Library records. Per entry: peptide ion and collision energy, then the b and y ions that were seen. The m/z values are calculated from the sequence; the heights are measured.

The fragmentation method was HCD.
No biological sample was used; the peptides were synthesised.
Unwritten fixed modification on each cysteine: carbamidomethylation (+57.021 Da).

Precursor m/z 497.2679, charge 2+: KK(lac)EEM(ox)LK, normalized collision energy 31
147.113 [100] [y1]
260.197 [24] [y2]
329.218 [50] [b2]
367.673 [12] [b5^2]
407.232 [24] [y3]
424.215 [10] [b6^2]
458.261 [17] [b3]
536.275 [12] [y4]
587.304 [22] [b4]
665.317 [42] [y5]
734.339 [13] [b5]
847.423 [13] [b6]
865.434 [68] [y6]

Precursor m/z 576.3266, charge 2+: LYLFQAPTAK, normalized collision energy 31
147.113 [12] [y1]
218.150 [13] [y2]
277.155 [100] [b2]
308.177 [1] [y6^2]
319.198 [3] [y3]
381.711 [6] [y7^2]
390.239 [16] [b3]
416.250 [72] [y4]
438.253 [2] [y8^2]
487.287 [39] [y5]
537.307 [1] [b4]
615.346 [33] [y6]
665.366 [1] [b5]
736.403 [1] [b6]
762.414 [75] [y7]
875.499 [77] [y8]
1005.540 [1] [b9]
1038.562 [12] [y9]

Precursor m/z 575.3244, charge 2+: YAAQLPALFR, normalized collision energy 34
175.119 [37] [y1]
235.108 [36] [b2]
302.184 [6] [y5^2]
306.145 [8] [b3]
322.187 [2] [y2]
358.726 [1] [y6^2]
434.203 [6] [b4]
435.271 [2] [y3]
506.309 [4] [y4]
547.287 [1] [b5]
603.361 [100] [y5]
716.445 [36] [y6]
844.504 [21] [y7]
915.541 [37] [y8]
986.578 [13] [y9]